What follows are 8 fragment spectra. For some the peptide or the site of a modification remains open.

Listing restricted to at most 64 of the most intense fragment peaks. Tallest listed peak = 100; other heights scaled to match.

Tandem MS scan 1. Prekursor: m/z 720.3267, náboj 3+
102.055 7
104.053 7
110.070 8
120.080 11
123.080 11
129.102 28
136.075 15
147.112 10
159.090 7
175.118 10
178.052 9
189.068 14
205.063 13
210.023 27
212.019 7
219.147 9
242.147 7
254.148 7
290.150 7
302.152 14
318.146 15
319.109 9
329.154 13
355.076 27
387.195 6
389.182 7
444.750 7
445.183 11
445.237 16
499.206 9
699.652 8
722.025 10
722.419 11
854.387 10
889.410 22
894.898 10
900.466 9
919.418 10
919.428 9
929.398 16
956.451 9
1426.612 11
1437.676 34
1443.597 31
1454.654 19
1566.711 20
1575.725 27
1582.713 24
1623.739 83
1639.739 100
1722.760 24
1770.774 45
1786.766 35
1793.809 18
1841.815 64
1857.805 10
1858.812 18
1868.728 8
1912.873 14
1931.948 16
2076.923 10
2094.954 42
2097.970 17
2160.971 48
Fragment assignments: 175.118 -> y1, 1454.654 -> y13, 1582.713 -> y15, 1639.739 -> y16, 1786.766 -> y17, 1857.805 -> y18, 929.398 -> y18^2+, 189.068 -> b2, 302.152 -> b3, 387.195 -> y3-CH4SO, 1722.760 -> y17-CH4SO, 1793.809 -> y18-CH4SO, 242.147 -> GLA internal, 389.182 -> GLAM[+15.9949] internal, 102.055 -> imm. E, 104.053 -> imm. M, 120.080 -> imm. F, 1858.812 -> y18 13C
Candidates, best first: {"MGLAM[+15.9949]GGAGGASFDRAIEM[+15.9949]ER": 0.50, "M[+15.9949]GLAMGGAGGASFDRAIEM[+15.9949]ER": 0.40}

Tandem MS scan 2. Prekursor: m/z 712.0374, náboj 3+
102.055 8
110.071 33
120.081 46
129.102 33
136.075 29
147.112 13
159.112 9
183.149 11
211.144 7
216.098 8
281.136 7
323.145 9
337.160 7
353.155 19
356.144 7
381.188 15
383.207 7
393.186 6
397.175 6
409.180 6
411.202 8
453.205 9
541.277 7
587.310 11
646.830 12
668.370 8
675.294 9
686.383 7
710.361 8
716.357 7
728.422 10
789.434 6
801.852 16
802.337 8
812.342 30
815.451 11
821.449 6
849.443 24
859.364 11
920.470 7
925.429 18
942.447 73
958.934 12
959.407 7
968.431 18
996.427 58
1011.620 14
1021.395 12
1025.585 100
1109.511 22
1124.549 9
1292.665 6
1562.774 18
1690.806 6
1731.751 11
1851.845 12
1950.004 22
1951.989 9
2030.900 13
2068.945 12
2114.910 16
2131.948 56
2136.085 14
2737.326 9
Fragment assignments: 147.112 -> y1, 728.422 -> y6, 815.451 -> y7, 1025.585 -> y9, 1950.004 -> y16, 859.364 -> b7, 996.427 -> b8, 1109.511 -> b9, 129.102 -> y1-H2O, 968.431 -> a8, 356.144 -> PEE internal, 102.055 -> imm. E, 110.071 -> imm. H, 120.081 -> imm. F
Candidates, best first: {"SPHNFEFHLPLSPEELLK": 0.90}
Elemental formula: C100H148N24O28 | Precursor mass error: +0.4 ppm | Cleavages seen: 7 of 17 | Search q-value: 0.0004 | Residues whose order the peaks leave open: S1-P2, H3-F7, P10-L11, P13-L17

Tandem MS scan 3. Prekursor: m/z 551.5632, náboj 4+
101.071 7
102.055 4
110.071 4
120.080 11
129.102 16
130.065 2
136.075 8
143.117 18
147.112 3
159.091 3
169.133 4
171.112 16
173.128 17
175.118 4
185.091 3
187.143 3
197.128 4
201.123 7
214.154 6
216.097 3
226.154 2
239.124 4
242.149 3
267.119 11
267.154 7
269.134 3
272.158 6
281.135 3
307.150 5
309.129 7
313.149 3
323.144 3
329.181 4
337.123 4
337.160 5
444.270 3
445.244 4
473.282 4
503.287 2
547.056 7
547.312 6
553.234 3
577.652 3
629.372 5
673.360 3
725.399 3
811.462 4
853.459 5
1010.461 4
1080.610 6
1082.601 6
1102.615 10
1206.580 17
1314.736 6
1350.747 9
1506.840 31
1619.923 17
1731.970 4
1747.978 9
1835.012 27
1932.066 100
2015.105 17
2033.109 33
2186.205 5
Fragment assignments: 175.118 -> y1, 473.282 -> y4, 629.372 -> y6, 853.459 -> y8, 1350.747 -> y12, 1506.840 -> y14, 1619.923 -> y15, 1747.978 -> y16, 1835.012 -> y17, 1932.066 -> y18, 2033.109 -> y19, 171.112 -> b2, 272.158 -> b3, 577.652 -> b17^3+, 2015.105 -> y19-H2O, 143.117 -> a2, 547.056 -> prec-H2O^4+, 185.091 -> PS internal, 214.154 -> QI-CO internal, 216.097 -> SQ internal, 242.149 -> QI internal, 313.149 -> PSQ internal, 329.181 -> SQI internal, 101.071 -> imm. Q, 110.071 -> imm. H, 547.312 -> prec-H2O^4+ 13C
Candidates, best first: {"GLTPSQIGVILRDSHGVAQVR": 0.99}
Elemental formula: C95H163N31O29 | Precursor mass error: +0.2 ppm | Cleavages seen: 11 of 20 | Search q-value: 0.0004 | Residues whose order the peaks leave open: G1-L2, G8-V9, I10-D13, S14-H15, G16-V17, A18-V20

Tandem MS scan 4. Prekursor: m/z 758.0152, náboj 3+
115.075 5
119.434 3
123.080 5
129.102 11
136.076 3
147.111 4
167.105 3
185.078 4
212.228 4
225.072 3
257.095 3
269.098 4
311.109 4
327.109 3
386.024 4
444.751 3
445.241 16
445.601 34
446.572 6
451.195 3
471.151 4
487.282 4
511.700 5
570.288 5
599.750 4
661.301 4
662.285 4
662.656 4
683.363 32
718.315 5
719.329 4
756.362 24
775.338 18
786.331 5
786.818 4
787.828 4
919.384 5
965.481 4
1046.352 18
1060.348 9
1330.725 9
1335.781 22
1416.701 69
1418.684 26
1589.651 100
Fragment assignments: 661.301 -> y9, 718.315 -> y10, 775.338 -> y11, 919.384 -> y13, 1589.651 -> y23, 570.288 -> b5, 683.363 -> b6, 451.195 -> y13-H2O^2+, 786.331 -> y23-H2O^2+, 786.818 -> y23-NH3^2+
Candidates, best first: {"[+42.0106]-AAEKQIPGGGSGGGGSGSGGGGGGSGGGR": 0.60}

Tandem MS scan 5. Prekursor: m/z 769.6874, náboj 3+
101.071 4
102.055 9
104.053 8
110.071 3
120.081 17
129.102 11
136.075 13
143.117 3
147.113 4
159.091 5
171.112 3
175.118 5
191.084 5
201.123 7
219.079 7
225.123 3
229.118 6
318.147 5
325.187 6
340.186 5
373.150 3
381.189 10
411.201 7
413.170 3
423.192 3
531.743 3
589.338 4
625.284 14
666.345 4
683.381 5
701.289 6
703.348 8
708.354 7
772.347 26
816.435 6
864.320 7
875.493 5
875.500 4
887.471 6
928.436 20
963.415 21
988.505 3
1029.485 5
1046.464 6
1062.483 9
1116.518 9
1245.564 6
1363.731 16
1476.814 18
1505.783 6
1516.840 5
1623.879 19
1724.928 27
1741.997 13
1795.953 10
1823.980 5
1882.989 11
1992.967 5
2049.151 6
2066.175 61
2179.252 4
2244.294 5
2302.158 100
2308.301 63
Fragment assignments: 147.113 -> y1, 423.192 -> y3, 625.284 -> y5, 772.347 -> y6, 928.436 -> y8, 1029.485 -> y9, 1116.518 -> y10, 1245.564 -> y11, 373.150 -> b3, 701.289 -> b7, 963.415 -> b9, 1062.483 -> b10, 129.102 -> y1-H2O, 708.354 -> y6-CH4SO, 102.055 -> imm. E, 104.053 -> imm. M, 120.081 -> imm. F, 136.075 -> imm. Y, 159.091 -> imm. W
Candidates, best first: {"WGEAGAEYVVESTGVFTTM[+15.9949]EK": 0.99}
Elemental formula: C102H151N23O36S | Precursor mass error: -0.4 ppm | Cleavages seen: 11 of 20 | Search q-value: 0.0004 | Residues whose order the peaks leave open: W1-E3, A4-E7, Y8-V9, G14-V15, M19-E20

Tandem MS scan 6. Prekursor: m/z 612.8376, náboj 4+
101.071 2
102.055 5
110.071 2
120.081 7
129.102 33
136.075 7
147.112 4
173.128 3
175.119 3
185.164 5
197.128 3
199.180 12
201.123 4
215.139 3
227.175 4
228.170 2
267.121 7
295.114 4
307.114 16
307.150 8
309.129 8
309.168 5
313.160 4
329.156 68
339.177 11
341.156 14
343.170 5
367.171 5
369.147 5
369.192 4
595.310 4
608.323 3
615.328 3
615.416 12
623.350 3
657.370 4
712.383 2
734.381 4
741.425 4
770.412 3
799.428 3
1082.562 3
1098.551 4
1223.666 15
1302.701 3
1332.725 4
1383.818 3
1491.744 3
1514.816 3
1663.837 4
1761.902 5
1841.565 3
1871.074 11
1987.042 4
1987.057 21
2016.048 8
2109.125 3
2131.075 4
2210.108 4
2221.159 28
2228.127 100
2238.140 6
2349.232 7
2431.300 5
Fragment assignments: 147.112 -> y1, 799.428 -> y7, 623.350 -> y11^2+, 1761.902 -> y16, 1987.057 -> y18, 2221.159 -> y20, 2349.232 -> y21, 228.170 -> b2, 129.102 -> y1-H2O, 1514.816 -> y14-NH3, 110.071 -> imm. H, 120.081 -> imm. F, 136.075 -> imm. Y
Candidates, best first: {"VKSFPKDDASKPVHLTAFLGYK": 0.90}
Elemental formula: C115H178N28O31 | Precursor mass error: +0.0 ppm | Cleavages seen: 7 of 21 | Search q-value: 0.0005 | Residues whose order the peaks leave open: S3-F4, P5-K6, D7-K11, P12-L15, T16-Y21

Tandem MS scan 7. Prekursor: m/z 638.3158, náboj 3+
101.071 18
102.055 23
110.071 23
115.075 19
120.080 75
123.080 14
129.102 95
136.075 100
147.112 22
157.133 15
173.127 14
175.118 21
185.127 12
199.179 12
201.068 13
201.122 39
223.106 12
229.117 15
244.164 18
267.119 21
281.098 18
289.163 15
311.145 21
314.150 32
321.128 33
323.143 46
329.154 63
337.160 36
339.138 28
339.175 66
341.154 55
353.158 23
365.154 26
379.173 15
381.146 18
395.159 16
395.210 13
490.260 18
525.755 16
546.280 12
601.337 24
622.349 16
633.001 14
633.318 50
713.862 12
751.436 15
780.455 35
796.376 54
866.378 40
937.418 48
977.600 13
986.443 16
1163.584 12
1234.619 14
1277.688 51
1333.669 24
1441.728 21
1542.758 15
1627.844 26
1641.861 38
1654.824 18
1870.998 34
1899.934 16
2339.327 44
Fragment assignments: 175.118 -> y1, 546.280 -> y4, 633.318 -> y5, 796.376 -> y6, 713.862 -> y11^2+, 1654.824 -> y13, 986.443 -> b8-H2O, 102.055 -> a1, 101.071 -> imm. Q, 120.080 -> imm. F, 136.075 -> imm. Y
Candidates, best first: {"EELDFQKNIYSEELR": 0.90}
Elemental formula: C84H129N21O30 | Precursor mass error: +2.2 ppm | Cleavages seen: 6 of 14 | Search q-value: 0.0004 | Residues whose order the peaks leave open: L3-D4, F5-I9, E12-L14

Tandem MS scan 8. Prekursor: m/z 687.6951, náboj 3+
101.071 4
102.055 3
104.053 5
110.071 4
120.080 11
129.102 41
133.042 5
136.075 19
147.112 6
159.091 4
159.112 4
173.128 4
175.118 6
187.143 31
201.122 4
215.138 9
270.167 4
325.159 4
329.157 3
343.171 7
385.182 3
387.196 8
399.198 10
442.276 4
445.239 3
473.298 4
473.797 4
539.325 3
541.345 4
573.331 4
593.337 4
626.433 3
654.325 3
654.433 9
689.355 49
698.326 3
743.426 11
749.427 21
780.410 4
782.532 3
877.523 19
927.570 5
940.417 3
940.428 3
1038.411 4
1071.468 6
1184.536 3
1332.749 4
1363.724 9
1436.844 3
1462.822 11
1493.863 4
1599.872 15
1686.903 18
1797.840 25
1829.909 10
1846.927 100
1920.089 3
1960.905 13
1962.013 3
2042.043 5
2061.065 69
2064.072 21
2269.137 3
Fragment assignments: 175.118 -> y1, 593.337 -> y5, 749.427 -> y7, 877.523 -> y8, 1462.822 -> y13, 1599.872 -> y14, 1686.903 -> y15, 1846.927 -> y16, 215.138 -> b2, 698.326 -> b6, 940.428 -> b8, 1071.468 -> b9, 1829.909 -> y16-NH3, 187.143 -> a2, 2061.065 -> prec, 173.128 -> VT-CO internal, 201.122 -> VT internal, 101.071 -> imm. Q, 104.053 -> imm. M, 110.071 -> imm. H, 120.080 -> imm. F, 133.042 -> imm. C(cam)
Candidates, best first: {"TIC[+57.0215]SHVQNMIKGVTLGFR": 0.99}
Elemental formula: C89H149N27O25S2 | Precursor mass error: -1.2 ppm | Cleavages seen: 11 of 17 | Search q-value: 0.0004 | Residues whose order the peaks leave open: T1-I2, Q7-N8, G12-V13, T14-F17

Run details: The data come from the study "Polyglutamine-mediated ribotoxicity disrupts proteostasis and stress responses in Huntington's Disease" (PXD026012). Organisms in this study: Homo sapiens and Mus musculus. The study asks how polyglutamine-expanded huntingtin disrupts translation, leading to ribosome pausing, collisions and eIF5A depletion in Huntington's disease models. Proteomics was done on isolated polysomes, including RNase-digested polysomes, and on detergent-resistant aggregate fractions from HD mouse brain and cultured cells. The protein sample was treated with trypsin for digestion. These are deconvoluted peaks, so an ion of higher charge, the precursor included, can appear at its 1+ m/z.